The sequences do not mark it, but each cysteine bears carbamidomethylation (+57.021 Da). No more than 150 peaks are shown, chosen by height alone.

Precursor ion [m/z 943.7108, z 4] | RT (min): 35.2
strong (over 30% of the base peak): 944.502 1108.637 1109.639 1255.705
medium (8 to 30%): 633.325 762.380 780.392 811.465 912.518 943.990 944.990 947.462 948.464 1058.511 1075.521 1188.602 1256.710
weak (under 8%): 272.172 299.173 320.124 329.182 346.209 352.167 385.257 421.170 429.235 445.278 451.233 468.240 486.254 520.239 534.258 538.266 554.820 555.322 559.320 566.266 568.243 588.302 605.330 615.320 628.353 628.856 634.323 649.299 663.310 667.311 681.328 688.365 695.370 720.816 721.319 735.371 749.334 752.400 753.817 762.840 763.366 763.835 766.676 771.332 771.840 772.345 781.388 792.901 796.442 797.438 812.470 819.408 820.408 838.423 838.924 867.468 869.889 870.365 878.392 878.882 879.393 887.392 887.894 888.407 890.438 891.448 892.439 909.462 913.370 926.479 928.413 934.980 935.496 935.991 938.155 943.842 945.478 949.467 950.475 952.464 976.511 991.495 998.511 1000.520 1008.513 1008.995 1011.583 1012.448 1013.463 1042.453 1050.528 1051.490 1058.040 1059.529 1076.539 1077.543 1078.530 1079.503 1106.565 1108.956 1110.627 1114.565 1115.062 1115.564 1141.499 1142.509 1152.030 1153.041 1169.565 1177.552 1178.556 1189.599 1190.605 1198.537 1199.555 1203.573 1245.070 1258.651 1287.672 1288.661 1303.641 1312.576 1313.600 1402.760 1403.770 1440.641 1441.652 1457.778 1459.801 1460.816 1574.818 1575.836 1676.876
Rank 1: TTLSHDEEVEGNQTMTVGGNLTGLVLQGAMENVGAAK - firm
Mods: none; Chemical formula: C156H259N45O59S2; Monoisotopic mass: 3770.8091 Da; Matched intensity: 25%; Cleavages seen: 18 of 36; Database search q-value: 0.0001; Protein's organism: Myxococcus xanthus; Measured neutral mass: 3770.814 Da; Stretches of unproven order: T1-V9, M15-T16, V17-T22, G23-L24, G34-K37
Ions assigned: 299.173 int. LQG | 329.182 y4-NH3 | 346.209 y4 | 445.278 y5 | 538.266 y11++ | 559.320 y6 | 688.365 y7 | 720.816 b13++ | 721.319 b13++ isotope | 762.840 b14-NH3++ | 771.332 b14++ | 771.840 b14++ isotope | 772.345 b14++ 2nd isotope | 819.408 y8 | 820.408 y8 isotope | 878.392 b16-H2O++ | 878.882 b16-NH3++ | 887.392 b16++ | 887.894 b16++ isotope | 890.438 y9 | 891.448 y9 isotope | 928.413 b17-NH3++ | 947.462 y10 | 948.464 y10 isotope | 949.467 y10 2nd isotope | 950.475 y10 3rd isotope | 1012.448 b9 | 1042.453 b20-NH3++ | 1058.511 y11-NH3 | 1075.521 y11 | 1141.499 b10 | 1142.509 b10 isotope | 1177.552 b23-H2O++ | 1188.602 y12 | 1189.599 y12 isotope | 1190.605 y12 2nd isotope | 1198.537 b11 | 1287.672 y13 | 1312.576 b12 | 1440.641 b13 | 1441.652 b13 isotope | 1457.778 y15

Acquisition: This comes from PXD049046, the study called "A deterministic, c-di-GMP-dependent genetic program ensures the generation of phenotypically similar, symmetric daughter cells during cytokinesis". Species of origin: Myxococcus xanthus. Sample conditions: material: cells; treatment: biotin 100 µM and cephalexin 35 µg/ml; time: 4 h; medium: 1% CTT liquid medium; extract: streptavidin enrichment of biotinylated proteins, on-bead tryptic digest. Digestion was done with trypsin. Acquisition details: instrument Orbitrap Exploris 480, fragmentation HCD.